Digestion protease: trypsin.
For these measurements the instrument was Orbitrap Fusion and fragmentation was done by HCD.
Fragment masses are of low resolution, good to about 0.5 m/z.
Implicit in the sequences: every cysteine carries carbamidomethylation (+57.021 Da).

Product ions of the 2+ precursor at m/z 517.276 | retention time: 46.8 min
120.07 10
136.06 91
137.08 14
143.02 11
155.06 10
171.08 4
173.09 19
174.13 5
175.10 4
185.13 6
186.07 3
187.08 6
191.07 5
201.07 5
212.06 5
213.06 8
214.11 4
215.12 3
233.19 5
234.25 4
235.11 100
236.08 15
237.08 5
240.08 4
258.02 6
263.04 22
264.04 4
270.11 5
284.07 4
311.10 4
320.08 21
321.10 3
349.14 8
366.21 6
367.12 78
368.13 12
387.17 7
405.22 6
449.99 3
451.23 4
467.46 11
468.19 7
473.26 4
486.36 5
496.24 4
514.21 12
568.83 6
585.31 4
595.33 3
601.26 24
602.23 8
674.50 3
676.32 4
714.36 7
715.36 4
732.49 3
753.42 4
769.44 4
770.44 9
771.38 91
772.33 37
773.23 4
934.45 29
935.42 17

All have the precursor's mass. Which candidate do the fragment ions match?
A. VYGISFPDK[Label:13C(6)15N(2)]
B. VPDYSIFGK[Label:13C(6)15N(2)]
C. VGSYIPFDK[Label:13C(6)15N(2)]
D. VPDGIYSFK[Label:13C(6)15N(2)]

Option A. Matched ions (b and y): 12 for A, 5 for B, 6 for C and 4 for D.

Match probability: 0.99
Fragment annotation: {"a2": 235.11, "Y immonium": 136.06, "y7": 771.38, "y3": 367.12, "y7 isotope": 772.33, "y8": 934.45, "y5": 601.26, "b2": 263.04, "b3": 320.08, "y8 isotope": 935.42, "y3 isotope": 368.13, "y4": 514.21, "F immonium": 120.07, "y1": 155.06, "y3-H2O": 349.14, "y5 isotope": 602.23, "y6": 714.36, "a4": 405.22, "y2": 270.11, "y4-H2O": 496.24, "y7-H2O": 753.42}